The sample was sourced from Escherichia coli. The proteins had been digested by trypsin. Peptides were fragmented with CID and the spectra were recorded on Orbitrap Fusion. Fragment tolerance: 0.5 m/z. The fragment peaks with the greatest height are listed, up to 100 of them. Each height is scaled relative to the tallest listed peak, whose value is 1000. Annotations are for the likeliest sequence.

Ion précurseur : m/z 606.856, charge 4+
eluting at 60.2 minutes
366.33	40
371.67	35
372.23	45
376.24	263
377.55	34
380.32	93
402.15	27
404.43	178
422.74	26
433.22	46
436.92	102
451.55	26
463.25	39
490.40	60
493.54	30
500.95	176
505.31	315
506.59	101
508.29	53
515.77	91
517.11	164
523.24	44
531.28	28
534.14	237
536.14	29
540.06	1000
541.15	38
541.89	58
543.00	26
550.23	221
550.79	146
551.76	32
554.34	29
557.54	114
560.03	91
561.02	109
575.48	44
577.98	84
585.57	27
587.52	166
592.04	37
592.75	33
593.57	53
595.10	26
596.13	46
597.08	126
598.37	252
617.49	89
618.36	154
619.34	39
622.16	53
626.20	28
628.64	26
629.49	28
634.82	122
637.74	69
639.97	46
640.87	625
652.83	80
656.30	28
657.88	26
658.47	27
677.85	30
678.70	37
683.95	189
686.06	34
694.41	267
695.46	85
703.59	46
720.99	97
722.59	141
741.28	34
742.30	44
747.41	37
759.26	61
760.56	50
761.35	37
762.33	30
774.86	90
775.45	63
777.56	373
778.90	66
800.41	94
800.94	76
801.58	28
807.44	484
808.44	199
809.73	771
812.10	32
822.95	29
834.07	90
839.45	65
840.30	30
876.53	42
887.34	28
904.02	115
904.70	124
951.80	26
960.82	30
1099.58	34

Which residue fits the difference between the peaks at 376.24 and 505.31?
Observed 129.07, residue mass 129.04, matched to glutamate (E).

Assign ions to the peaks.
376.24,y1+ +K(tmt)
505.31,y2+ +E
618.36,y3+ +L
747.41,y4+ +E
617.49,y6++ +K(tmt)E
652.83,y7++ +A
809.73,y10++ +PDT
540.06,y10+++
577.98,y11+++ +L
531.28,b3+ +(tmt)-STL
694.41,b4+ +Y
807.44,b5+ +L
561.02,b8++ +PDT
774.86,b10++ +AK(tmt)
904.02,b12++ +EE
587.52,b9-H2O++
619.34,y3+ isotope
695.46,b4+ isotope
808.44,b5+ isotope

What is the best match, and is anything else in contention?
  (tmt)-STLYLPDTAK(tmt)EELEK(tmt) [0.99]

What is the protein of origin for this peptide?
Galactofuranose-binding protein YtfQ (ytfQ, P39325), residues 298 to 312.

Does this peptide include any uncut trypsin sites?
Number missed: 1, directly after K10.